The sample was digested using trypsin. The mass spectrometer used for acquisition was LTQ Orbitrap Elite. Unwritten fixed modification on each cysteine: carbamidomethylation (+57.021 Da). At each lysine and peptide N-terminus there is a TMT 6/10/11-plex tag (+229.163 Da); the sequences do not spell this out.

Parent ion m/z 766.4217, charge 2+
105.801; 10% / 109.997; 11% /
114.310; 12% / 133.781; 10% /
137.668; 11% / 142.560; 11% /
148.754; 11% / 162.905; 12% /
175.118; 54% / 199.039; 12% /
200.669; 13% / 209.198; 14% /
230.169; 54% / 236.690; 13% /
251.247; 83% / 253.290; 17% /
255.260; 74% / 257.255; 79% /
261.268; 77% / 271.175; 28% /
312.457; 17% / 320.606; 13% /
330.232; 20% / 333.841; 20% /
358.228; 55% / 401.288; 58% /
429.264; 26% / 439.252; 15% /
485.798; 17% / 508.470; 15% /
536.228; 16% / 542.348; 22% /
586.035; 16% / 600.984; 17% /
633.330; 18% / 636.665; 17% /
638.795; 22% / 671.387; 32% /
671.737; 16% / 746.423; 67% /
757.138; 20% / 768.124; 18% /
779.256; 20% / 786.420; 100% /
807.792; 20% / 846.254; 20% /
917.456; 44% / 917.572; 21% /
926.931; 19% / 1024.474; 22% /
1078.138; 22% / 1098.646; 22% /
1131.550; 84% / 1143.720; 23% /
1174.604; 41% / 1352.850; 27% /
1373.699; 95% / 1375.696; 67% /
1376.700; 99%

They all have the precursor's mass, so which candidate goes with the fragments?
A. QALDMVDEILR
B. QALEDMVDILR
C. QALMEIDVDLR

B.

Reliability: 99%
Peak annotations:
175.12 → y1
401.29 → y3
746.42 → y6
1174.60 → y10
358.23 → b1
429.26 → b2
542.35 → b3
671.39 → b4
786.42 → b5
917.46 → b6
1131.55 → b8
271.18 → y2-NH3
330.23 → a1
230.17 → cleaved tag